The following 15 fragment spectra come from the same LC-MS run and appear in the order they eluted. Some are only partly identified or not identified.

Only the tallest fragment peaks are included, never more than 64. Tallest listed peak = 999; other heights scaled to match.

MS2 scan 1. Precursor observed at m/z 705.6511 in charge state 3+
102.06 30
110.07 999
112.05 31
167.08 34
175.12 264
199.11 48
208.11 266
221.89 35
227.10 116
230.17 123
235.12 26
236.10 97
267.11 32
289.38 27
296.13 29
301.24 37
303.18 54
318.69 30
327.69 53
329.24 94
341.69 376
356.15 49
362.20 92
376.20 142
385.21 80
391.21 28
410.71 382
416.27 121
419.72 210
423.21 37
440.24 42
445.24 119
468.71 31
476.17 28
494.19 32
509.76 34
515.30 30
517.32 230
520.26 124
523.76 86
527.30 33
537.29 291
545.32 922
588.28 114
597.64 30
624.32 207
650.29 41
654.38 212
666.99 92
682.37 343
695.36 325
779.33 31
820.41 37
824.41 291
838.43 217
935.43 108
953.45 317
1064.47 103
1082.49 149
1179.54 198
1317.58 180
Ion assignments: [(175.12, "y1"), (303.18, "y2"), (440.24, "y3"), (537.29, "y4"), (624.32, "y5"), (695.36, "y6"), (824.41, "y7"), (953.45, "y8"), (1082.49, "y9"), (1179.54, "y10"), (329.24, "b1"), (416.27, "b2"), (545.32, "b3"), (682.37, "b4"), (341.69, "b4^2"), (385.21, "b5^2"), (468.71, "b6^2"), (423.21, "y3-NH3"), (520.26, "y4-NH3"), (935.43, "y8-H2O"), (1064.47, "y9-H2O"), (527.30, "b3-H2O"), (376.20, "b5-H2O^2"), (838.43, "b6-H3PO4"), (419.72, "b6-H3PO4^2"), (301.24, "a1"), (517.32, "a3"), (654.38, "a4"), (199.11, "internal PE-CO"), (227.10, "internal PE"), (235.12, "internal PH"), (267.11, "internal EH"), (356.15, "internal PEE"), (102.06, "immonium E"), (110.07, "immonium H"), (230.17, "tag ion")]
Leading candidate: (+229.16)-VSEHSS(+79.97)PEEEASPHQR, 85% / (+229.16)-VSEHS(+79.97)SPEEEASPHQR, 15%
Molecular formula: C81[13C]4H133N25[15N]O35P | Monoisotopic mass: 2113.9269 Da | Cleavages seen: 15 of 15 | Species: Mus musculus | Order not shown by the fragments: none

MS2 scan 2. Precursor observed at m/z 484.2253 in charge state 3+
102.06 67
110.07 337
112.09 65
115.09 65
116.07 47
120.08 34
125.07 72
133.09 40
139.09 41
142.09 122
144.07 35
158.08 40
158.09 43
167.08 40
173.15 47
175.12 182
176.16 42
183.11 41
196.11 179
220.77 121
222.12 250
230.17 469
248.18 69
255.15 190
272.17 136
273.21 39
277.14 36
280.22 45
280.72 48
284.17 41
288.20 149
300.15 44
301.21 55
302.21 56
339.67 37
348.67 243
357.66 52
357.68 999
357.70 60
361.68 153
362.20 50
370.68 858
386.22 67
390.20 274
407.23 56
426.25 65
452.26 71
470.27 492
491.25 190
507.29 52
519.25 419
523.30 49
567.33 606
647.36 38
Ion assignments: [(175.12, "y1"), (272.17, "y2"), (470.27, "y4"), (567.33, "y5"), (284.17, "y5^2"), (390.20, "b1"), (519.25, "b2"), (158.09, "y1-NH3"), (255.15, "y2-NH3"), (452.26, "y4-H2O"), (647.36, "y6-NH3"), (362.20, "a1"), (491.25, "a2"), (102.06, "immonium E"), (112.09, "immonium R-NH3"), (230.17, "tag ion")]
Leading candidate: (+229.16)-C(+57.02)ETS(+79.97)PPPTPR, 85% / (+229.16)-C(+57.02)ET(+79.97)SPPPTPR, 10%
Molecular formula: C55[13C]4H97N15[15N]O22PS | Monoisotopic mass: 1449.6526 Da | Cleavages seen: 6 of 9 | Species: Mus musculus | Order not shown by the fragments: T3-P5, P7-T8

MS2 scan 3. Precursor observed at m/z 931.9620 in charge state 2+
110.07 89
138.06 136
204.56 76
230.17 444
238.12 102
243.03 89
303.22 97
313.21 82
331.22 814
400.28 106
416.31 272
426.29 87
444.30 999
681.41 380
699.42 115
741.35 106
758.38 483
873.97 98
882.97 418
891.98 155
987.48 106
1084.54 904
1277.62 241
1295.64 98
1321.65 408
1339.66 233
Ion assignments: [(758.38, "y8"), (987.48, "y11"), (1084.54, "y12"), (331.22, "b1"), (444.30, "b2"), (741.35, "y8-NH3"), (1321.65, "y15-H3PO4"), (426.29, "b2-H2O"), (681.41, "b5-H3PO4"), (303.22, "a1"), (416.31, "a2"), (882.97, "precursor-H3PO4^2"), (230.17, "tag ion")]
Leading candidate: (+229.16)-TLPGT(+79.97)PGATPPASGSSR, 85%
Molecular formula: C73[13C]4H129N21[15N]O29P | Monoisotopic mass: 1861.9138 Da | Cleavages seen: 5 of 16 | Species: Mus musculus | Order not shown by the fragments: P3-T5, G7-T9, P10-R17

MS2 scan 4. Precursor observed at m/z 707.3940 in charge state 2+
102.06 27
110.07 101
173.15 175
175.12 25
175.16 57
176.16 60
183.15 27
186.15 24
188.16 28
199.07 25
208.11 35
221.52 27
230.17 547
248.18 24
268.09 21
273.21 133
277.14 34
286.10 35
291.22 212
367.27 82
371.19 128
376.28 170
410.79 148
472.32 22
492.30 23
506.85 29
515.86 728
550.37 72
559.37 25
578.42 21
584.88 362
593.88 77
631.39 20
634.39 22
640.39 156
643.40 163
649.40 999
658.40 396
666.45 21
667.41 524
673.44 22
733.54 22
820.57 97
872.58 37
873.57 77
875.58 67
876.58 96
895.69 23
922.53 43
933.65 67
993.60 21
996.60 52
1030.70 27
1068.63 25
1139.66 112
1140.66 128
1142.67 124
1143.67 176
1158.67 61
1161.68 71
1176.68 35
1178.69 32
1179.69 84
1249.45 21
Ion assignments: [(376.28, "y1"), (733.54, "y2"), (820.57, "y3"), (933.65, "y4"), (1030.70, "y5"), (515.86, "y5^2"), (506.85, "y5-H2O^2"), (1179.69, "y6-H2O"), (550.37, "y6-H3PO4^2"), (593.88, "y7-H3PO4^2"), (199.07, "b2-H2O"), (286.10, "b3-H3PO4"), (102.06, "a1"), (658.40, "precursor-H3PO4^2"), (230.17, "tag ion")]
Leading candidate: (+42.01)-SSS(+79.97)PLSK(+229.16)K(+229.16), 75% / (+42.01)-SS(+79.97)SPLSK(+229.16)K(+229.16), 20%
Species: Mus musculus

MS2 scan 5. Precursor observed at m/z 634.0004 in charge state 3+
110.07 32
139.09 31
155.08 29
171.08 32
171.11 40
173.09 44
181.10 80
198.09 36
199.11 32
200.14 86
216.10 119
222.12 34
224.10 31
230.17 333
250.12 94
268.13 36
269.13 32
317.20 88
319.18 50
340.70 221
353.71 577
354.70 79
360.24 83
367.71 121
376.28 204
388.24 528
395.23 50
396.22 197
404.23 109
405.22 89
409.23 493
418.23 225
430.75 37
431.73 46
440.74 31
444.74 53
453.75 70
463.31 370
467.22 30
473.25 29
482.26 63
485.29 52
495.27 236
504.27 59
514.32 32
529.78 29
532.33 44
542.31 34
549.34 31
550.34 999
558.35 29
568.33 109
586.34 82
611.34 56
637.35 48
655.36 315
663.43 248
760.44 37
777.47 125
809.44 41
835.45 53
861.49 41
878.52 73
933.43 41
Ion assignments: [(376.28, "y1"), (463.31, "y2"), (550.34, "y3"), (663.43, "y4"), (777.47, "y5"), (878.52, "y6"), (317.20, "b1"), (388.24, "b2"), (485.29, "b3"), (586.34, "b4"), (532.33, "y3-H2O"), (760.44, "y5-NH3"), (861.49, "y6-NH3"), (568.33, "b4-H2O"), (655.36, "b5-H3PO4"), (933.43, "b7-H2O"), (360.24, "a2"), (558.35, "a4"), (155.08, "internal TA-H2O"), (171.11, "internal PT-CO"), (173.09, "internal TA"), (181.10, "internal PT-H2O"), (198.09, "internal TN-H2O"), (199.11, "internal PT"), (216.10, "internal TN"), (230.17, "tag ion")]
Leading candidate: (+229.16)-SAPTS(+79.97)PTATNISSK(+229.16), 98%
Molecular formula: C72[13C]8H137N18[15N]2O30P | Monoisotopic mass: 1898.9756 Da | Cleavages seen: 10 of 13 | Species: Mus musculus | Order not shown by the fragments: S5-A8

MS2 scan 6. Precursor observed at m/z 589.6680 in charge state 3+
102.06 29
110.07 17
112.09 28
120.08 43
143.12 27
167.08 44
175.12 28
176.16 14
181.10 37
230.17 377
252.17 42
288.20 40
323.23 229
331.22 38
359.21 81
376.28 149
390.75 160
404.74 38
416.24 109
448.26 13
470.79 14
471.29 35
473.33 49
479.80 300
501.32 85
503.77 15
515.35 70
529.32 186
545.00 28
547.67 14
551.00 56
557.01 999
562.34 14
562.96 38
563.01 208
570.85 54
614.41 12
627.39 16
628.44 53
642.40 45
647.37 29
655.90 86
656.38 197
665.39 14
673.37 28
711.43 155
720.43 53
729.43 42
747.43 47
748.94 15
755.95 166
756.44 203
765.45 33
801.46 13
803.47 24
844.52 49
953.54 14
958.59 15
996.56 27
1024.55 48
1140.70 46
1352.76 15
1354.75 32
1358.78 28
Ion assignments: [(376.28, "y1"), (323.23, "y3^2"), (958.59, "y6"), (479.80, "y6^2"), (359.21, "b1"), (416.24, "b2"), (529.32, "b3"), (642.40, "b4"), (515.35, "y2-NH3"), (628.44, "y3-NH3"), (844.52, "y5-NH3"), (470.79, "y6-H2O^2"), (471.29, "y6-NH3^2"), (1140.70, "y8-H3PO4"), (570.85, "y8-H3PO4^2"), (627.39, "y9-H3PO4^2"), (655.90, "y10-H3PO4^2"), (711.43, "b5-H3PO4"), (1024.55, "b8-H3PO4"), (647.37, "b10-H3PO4^2"), (331.22, "a1"), (501.32, "a3"), (614.41, "a4"), (557.01, "precursor-H3PO4^3"), (102.06, "immonium E"), (112.09, "immonium R-NH3"), (230.17, "tag ion")]
Leading candidate: (+229.16)-EGILS(+79.97)PSELRK(+229.16), 98%
Molecular formula: C69[13C]8H134N17[15N]2O25P | Monoisotopic mass: 1765.9745 Da | Cleavages seen: 7 of 10 | Species: Mus musculus | Order not shown by the fragments: P6-E8, L9-R10

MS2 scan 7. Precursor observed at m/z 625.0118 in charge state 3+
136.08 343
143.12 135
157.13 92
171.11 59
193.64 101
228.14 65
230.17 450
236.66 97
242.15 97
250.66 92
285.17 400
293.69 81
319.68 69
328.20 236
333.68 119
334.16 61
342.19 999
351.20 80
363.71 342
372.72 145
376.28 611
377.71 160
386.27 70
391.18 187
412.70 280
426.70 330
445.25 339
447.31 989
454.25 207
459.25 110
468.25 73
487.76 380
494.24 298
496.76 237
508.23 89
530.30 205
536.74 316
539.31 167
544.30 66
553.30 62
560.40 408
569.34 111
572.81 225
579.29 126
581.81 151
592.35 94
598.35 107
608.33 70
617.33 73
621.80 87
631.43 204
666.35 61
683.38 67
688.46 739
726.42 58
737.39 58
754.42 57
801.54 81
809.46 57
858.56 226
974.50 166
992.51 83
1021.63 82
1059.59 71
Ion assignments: [(376.28, "y1"), (447.31, "y2"), (560.40, "y3"), (631.43, "y4"), (688.46, "y5"), (801.54, "y6"), (858.56, "y7"), (1021.63, "y8"), (386.27, "b1"), (193.64, "b1^2"), (250.66, "b2^2"), (334.16, "b3^2"), (391.18, "b4^2"), (426.70, "b5^2"), (508.23, "b6^2"), (536.74, "b7^2"), (621.80, "b9^2"), (242.15, "b2-NH3^2"), (569.34, "b3-H3PO4"), (285.17, "b3-H3PO4^2"), (683.38, "b4-H3PO4"), (342.19, "b4-H3PO4^2"), (754.42, "b5-H3PO4"), (377.71, "b5-H3PO4^2"), (459.25, "b6-H3PO4^2"), (974.50, "b7-H3PO4"), (487.76, "b7-H3PO4^2"), (544.30, "b8-H3PO4^2"), (572.81, "b9-H3PO4^2"), (608.33, "b10-H3PO4^2"), (592.35, "precursor-H3PO4^3"), (143.12, "internal GI-CO"), (171.11, "internal GI"), (228.14, "internal GIG"), (136.08, "immonium Y"), (230.17, "tag ion")]
Leading candidate: (+229.16)-RNS(+79.97)NAYGIGALAK(+229.16), 99%
Molecular formula: C73[13C]8H136N21[15N]2O25P | Monoisotopic mass: 1872.0024 Da | Cleavages seen: 12 of 12 | Species: Mus musculus | Order not shown by the fragments: none

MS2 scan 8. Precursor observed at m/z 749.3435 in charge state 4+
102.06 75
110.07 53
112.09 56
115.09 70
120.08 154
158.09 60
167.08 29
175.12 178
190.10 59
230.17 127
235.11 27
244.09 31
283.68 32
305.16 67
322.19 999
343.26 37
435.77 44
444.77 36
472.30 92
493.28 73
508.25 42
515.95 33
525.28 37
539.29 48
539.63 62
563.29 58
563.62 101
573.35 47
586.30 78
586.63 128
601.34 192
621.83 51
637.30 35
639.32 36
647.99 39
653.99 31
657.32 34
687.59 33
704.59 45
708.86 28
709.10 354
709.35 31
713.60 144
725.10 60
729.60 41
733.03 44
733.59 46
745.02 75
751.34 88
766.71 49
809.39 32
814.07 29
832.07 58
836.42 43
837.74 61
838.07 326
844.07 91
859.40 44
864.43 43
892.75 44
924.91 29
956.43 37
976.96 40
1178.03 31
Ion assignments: [(175.12, "y1"), (322.19, "y2"), (508.25, "y4"), (637.30, "y5"), (751.34, "y6"), (864.43, "y7"), (343.26, "b1"), (472.30, "b2"), (601.34, "b3"), (435.77, "b5^2"), (493.28, "b6^2"), (621.83, "b9^2"), (708.86, "b11^2"), (563.29, "b13^3"), (158.09, "y1-NH3"), (305.16, "y2-NH3"), (573.35, "a3"), (244.09, "internal NE"), (102.06, "immonium E"), (112.09, "immonium R-NH3"), (120.08, "immonium F"), (230.17, "tag ion"), (563.62, "b13^3 13C")]
Leading candidate: (+229.16)-LEELRDGAESSRDS(+79.97)M(+15.99)EINEADFR, 65% / (+229.16)-LEELRDGAESS(+79.97)RDSM(+15.99)EINEADFR, 20% / (+229.16)-LEELRDGAES(+79.97)SRDSM(+15.99)EINEADFR, 15%
Species: Mus musculus

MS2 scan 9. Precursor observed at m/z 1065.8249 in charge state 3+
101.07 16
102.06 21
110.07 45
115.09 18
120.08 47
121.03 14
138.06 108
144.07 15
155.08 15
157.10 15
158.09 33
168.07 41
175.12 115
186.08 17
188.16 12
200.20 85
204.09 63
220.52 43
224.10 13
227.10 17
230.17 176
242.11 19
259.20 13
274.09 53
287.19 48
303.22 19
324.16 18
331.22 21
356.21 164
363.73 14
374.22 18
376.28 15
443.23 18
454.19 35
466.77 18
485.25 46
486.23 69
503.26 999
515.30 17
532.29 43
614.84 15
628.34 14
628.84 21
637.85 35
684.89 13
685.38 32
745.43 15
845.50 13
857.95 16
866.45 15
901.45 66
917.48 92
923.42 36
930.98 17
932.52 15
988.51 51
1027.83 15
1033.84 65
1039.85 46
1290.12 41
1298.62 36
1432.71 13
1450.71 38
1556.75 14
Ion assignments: [(175.12, "y1"), (503.26, "y5"), (923.42, "y9"), (287.19, "b1"), (454.19, "b2"), (158.09, "y1-NH3"), (485.25, "y5-H2O"), (486.23, "y5-NH3"), (356.21, "b2-H3PO4"), (845.50, "b6-H3PO4"), (932.52, "b7-H3PO4"), (466.77, "b7-H3PO4^2"), (515.30, "b8-H3PO4^2"), (628.34, "b10-H3PO4^2"), (684.89, "b11-H3PO4^2"), (259.20, "a1"), (155.08, "internal PG"), (224.10, "internal PGS-H2O"), (227.10, "internal PE"), (242.11, "internal PGS"), (324.16, "internal PPE"), (101.07, "immonium Q"), (102.06, "immonium E"), (110.07, "immonium H"), (120.08, "immonium F"), (230.17, "tag ion"), (628.84, "b10-H3PO4^2 13C")]
Leading candidate: (+229.16)-GS(+79.97)PVRHSPPELSQEEFGESFADPGSSR, 70% / (+229.16)-GSPVRHS(+79.97)PPELSQEEFGESFADPGSSR, 20%
Species: Mus musculus

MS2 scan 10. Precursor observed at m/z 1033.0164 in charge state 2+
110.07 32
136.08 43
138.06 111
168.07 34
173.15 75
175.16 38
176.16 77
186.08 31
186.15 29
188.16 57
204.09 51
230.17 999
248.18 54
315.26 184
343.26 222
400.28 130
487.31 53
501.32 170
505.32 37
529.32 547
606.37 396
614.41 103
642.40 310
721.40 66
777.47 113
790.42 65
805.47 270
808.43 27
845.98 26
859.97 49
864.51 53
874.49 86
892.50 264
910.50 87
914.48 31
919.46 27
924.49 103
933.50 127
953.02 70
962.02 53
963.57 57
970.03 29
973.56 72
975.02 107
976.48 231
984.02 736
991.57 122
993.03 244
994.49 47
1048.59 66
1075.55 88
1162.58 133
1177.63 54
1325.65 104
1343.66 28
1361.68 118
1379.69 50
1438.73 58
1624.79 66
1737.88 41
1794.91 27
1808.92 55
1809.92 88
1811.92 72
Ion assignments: [(606.37, "y3"), (721.40, "y4"), (343.26, "b1"), (400.28, "b2"), (529.32, "b3"), (642.40, "b4"), (805.47, "b5"), (892.50, "b6"), (991.57, "b7"), (1048.59, "b8"), (1177.63, "b9"), (790.42, "y5-H3PO4"), (919.46, "y6-H3PO4"), (976.48, "y7-H3PO4"), (1075.55, "y8-H3PO4"), (1162.58, "y9-H3PO4"), (1325.65, "y10-H3PO4"), (1438.73, "y11-H3PO4"), (1624.79, "y13-H3PO4"), (874.49, "b6-H2O"), (973.56, "b7-H2O"), (1361.68, "b11-H3PO4"), (859.97, "b12-H3PO4^2"), (924.49, "b13-H3PO4^2"), (315.26, "a1"), (501.32, "a3"), (614.41, "a4"), (777.47, "a5"), (864.51, "a6"), (963.57, "a7"), (984.02, "precursor-H3PO4^2"), (487.31, "internal K(+229.16)E"), (136.08, "immonium Y"), (230.17, "tag ion")]
Leading candidate: (+229.16)-LGELYSVGES(+79.97)DK(+229.16)ET, 99%
Molecular formula: C81[13C]8H144N17[15N]2O34P | Monoisotopic mass: 2064.0070 Da | Cleavages seen: 11 of 13 | Species: Mus musculus | Order not shown by the fragments: K12-T14

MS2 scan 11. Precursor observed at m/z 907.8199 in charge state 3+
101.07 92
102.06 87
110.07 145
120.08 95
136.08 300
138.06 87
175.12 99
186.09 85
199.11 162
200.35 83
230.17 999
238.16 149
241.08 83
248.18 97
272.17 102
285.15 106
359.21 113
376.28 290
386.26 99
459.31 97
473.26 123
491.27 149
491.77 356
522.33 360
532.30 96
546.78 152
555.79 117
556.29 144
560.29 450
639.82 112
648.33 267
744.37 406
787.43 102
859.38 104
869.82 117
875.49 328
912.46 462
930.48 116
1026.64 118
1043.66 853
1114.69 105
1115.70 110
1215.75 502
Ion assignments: [(175.12, "y1"), (272.17, "y2"), (1043.66, "y7"), (522.33, "y7^2"), (1114.69, "y8"), (1215.75, "y9"), (359.21, "b1"), (473.26, "b2"), (560.29, "b3"), (744.37, "b5"), (1026.64, "y7-NH3"), (912.46, "b7-H3PO4"), (532.30, "a3"), (186.09, "internal AN"), (199.11, "internal PT"), (102.06, "immonium E"), (120.08, "immonium F"), (230.17, "tag ion"), (1115.70, "y8 13C")]
Leading candidate: (+229.16)-ENSPSVS(+79.97)PTANITAPFGLK(+229.16)PR, 85% / (+229.16)-ENSPSVSPT(+79.97)ANITAPFGLK(+229.16)PR, 10%
Molecular formula: C112[13C]8H196N29[15N]2O38P | Monoisotopic mass: 2720.4304 Da | Cleavages seen: 9 of 20 | Species: Mus musculus | Order not shown by the fragments: P4-S5, V6-I12, P15-K19

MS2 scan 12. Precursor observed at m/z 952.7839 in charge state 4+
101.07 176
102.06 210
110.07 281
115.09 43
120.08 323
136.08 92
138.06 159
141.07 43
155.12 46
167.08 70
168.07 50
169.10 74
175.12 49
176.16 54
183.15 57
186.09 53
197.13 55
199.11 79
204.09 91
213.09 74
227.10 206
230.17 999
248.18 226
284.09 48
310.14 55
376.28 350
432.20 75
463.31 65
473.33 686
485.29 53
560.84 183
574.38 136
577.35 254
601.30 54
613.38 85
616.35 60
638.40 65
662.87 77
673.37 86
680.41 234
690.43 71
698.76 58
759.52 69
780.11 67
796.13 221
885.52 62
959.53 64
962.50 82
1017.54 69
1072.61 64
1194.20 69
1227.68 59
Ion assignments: [(376.28, "y1"), (473.33, "y2"), (574.38, "y3"), (1017.54, "y7"), (1227.68, "y9"), (662.87, "y10^2"), (759.52, "b3"), (560.84, "b6^2"), (680.41, "b9-H3PO4^2"), (102.06, "immonium E"), (120.08, "immonium F"), (136.08, "immonium Y"), (230.17, "tag ion")]
Leading candidate: (+229.16)-TAK(+229.16)PTYLGS(+79.97)PVK(+229.16)YYFPPIANEETPK(+229.16), 85%
Molecular formula: C165[13C]16H280N33[15N]4O49P | Monoisotopic mass: 3807.0711 Da | Cleavages seen: 8 of 24 | Species: Mus musculus | Order not shown by the fragments: T1-K3, P4-Y6, L7-F15, P17-I18, A19-E22

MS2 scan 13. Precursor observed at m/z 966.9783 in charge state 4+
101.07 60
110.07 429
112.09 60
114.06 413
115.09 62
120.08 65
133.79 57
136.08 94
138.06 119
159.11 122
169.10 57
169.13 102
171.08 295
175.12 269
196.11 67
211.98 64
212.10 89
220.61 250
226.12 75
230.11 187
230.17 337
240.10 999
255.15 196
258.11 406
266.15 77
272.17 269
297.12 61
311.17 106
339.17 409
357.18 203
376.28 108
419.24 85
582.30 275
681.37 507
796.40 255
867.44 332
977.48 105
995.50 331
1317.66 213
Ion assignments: [(175.12, "y1"), (272.17, "y2"), (419.24, "y3"), (582.30, "y4"), (681.37, "y5"), (796.40, "y6"), (867.44, "y7"), (995.50, "y8"), (114.06, "b1"), (171.08, "b2"), (258.11, "b3"), (357.18, "b4"), (255.15, "y2-NH3"), (977.48, "y8-H2O"), (1317.66, "y12-H3PO4"), (240.10, "b3-H2O"), (339.17, "b4-H2O"), (230.11, "a3"), (101.07, "immonium Q"), (110.07, "immonium H"), (112.09, "immonium R-NH3"), (120.08, "immonium F"), (136.08, "immonium Y"), (230.17, "tag ion")]
Leading candidate: (+42.01)-AGSVADSDAVVK(+229.16)LDDGHLNNSLGS(+79.97)PVQADVYFPR, 85%
Molecular formula: C162[13C]4H260N44[15N]O59P | Monoisotopic mass: 3863.8570 Da | Cleavages seen: 12 of 33 | Species: Mus musculus | Order not shown by the fragments: A5-V26

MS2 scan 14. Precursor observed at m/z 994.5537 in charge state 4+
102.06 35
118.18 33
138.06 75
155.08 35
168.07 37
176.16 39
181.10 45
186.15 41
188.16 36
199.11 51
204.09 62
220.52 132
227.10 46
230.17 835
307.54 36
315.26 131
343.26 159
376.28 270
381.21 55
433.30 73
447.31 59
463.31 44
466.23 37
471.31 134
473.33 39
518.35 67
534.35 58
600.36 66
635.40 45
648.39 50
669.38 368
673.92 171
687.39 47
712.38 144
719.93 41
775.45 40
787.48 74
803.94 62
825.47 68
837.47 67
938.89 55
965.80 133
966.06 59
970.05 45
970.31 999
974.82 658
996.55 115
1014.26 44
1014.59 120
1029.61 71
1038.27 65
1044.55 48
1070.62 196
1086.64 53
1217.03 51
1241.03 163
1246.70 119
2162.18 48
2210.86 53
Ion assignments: [(376.28, "y1"), (447.31, "y2"), (518.35, "y3"), (775.45, "y5"), (673.92, "y8^2"), (1086.64, "y16^2"), (938.89, "y20^3"), (1014.26, "y22^3"), (343.26, "b1"), (471.31, "b2"), (600.36, "b3"), (669.38, "b4-H3PO4"), (837.47, "b6-H3PO4"), (803.94, "b11-H3PO4^2"), (315.26, "a1"), (970.05, "precursor-H3PO4^4"), (102.06, "immonium E"), (230.17, "tag ion"), (1014.59, "y22^3 13C")]
Leading candidate: (+229.16)-LQES(+79.97)PAPEK(+229.16)GEVLGDALQLDTLK(+229.16)QEAAK(+229.16), 90%
Molecular formula: C161[13C]16H297N38[15N]4O57P | Monoisotopic mass: 3974.1789 Da | Cleavages seen: 11 of 27 | Species: Mus musculus | Order not shown by the fragments: S4-A6, P7-E8, K9-V12, L13-D20, T21-K23, Q24-E25

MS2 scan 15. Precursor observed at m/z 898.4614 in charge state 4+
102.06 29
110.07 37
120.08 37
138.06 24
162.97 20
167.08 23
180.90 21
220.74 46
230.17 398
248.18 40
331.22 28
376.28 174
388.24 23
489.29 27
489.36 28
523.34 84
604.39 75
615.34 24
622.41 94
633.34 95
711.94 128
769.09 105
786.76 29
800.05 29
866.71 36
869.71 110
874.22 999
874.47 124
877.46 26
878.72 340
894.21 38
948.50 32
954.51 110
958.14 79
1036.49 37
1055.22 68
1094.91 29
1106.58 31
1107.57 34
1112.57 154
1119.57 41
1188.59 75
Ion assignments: [(376.28, "y1"), (523.34, "y2"), (622.41, "y3"), (604.39, "y6^2"), (711.94, "y9^2"), (769.09, "y17^3"), (331.22, "b1"), (388.24, "b2"), (489.29, "b3"), (633.34, "b5"), (877.46, "b7"), (948.50, "b8"), (1119.57, "b10"), (615.34, "b5-H2O"), (1188.59, "b11-H3PO4"), (894.21, "precursor-NH3^4"), (102.06, "immonium E"), (120.08, "immonium F"), (230.17, "tag ion")]
Leading candidate: (+229.16)-TGTGSPFAGNS(+79.97)PAREGEQDAGSLK(+229.16)DVFK(+229.16), 85%
Molecular formula: C144[13C]12H248N38[15N]3O53P | Monoisotopic mass: 3589.8022 Da | Cleavages seen: 13 of 27 | Species: Mus musculus | Order not shown by the fragments: G4-S5, P6-F7, G9-N10, P12-D19, A20-S22, L23-D25

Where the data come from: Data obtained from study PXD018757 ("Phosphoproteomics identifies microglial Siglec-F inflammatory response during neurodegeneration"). Derived from Mus musculus. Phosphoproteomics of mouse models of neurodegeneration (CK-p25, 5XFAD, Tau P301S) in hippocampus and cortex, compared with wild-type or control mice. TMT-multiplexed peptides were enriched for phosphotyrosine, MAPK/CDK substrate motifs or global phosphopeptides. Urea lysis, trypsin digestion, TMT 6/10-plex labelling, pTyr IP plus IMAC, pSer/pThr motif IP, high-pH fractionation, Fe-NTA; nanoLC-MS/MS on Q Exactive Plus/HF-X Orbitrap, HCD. Sample details: method: TMT labelled, phosphopeptide enrichment, LC-MS/MS. Enzyme used for proteolysis: trypsin. The experiment used HCD for fragmentation.